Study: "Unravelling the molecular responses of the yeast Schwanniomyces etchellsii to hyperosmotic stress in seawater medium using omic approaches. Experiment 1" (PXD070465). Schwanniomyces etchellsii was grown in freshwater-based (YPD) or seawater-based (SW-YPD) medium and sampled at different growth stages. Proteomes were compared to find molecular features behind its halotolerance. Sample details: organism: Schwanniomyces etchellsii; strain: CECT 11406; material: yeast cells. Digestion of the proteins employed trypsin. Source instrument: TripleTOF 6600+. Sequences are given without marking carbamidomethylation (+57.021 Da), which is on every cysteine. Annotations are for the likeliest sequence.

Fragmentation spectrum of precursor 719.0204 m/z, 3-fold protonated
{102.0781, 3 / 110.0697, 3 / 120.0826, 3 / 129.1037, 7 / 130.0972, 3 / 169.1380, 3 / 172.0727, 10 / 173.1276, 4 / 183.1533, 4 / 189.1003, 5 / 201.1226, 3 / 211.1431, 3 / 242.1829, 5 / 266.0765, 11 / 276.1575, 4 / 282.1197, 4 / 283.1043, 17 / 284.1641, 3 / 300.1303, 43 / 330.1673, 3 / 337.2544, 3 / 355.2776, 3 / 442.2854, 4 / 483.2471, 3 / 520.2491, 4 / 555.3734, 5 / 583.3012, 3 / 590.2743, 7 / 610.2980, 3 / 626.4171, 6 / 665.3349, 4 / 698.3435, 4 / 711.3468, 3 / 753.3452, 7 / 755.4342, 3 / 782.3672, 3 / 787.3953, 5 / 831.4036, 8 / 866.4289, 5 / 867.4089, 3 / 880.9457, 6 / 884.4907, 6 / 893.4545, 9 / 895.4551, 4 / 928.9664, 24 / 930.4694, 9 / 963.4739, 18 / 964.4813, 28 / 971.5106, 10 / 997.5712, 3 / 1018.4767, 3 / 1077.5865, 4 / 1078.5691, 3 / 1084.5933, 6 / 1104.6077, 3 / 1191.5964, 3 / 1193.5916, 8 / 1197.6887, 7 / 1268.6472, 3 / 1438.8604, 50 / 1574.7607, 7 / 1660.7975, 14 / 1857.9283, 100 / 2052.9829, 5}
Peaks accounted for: 276.1575 -> y2+, 590.2743 -> y5+, 753.3452 -> y6+, 866.4289 -> y7+, 963.4739 -> y8+, 1191.5964 -> y10+, 172.0727 -> b2+, 300.1303 -> b3+, 964.4813 -> b9+, 129.1037 -> y1-H2O+, 282.1197 -> b3-H2O+, 283.1043 -> b3-NH3+, 867.4089 -> b16-NH3++, 284.1641 -> PVS internal, 610.2980 -> PFHDI internal, 110.0697 -> H immonium, 120.0826 -> F immonium
Sequence: NGQPVSPFHDIPLYANEEK
Conf.: 90%
Chemical formula: C97H143N25O31
Calculated monoisotopic mass: 2154.0382 Da
Error: +0.6 ppm
Share of listed intensity explained: 30%
Bonds covered: 8 of 18
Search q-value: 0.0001
Observed mass: 2154.039 Da
Residues the ladder does not order: N1-G2, P4-H9, D10-I11, A15-E17, E18-K19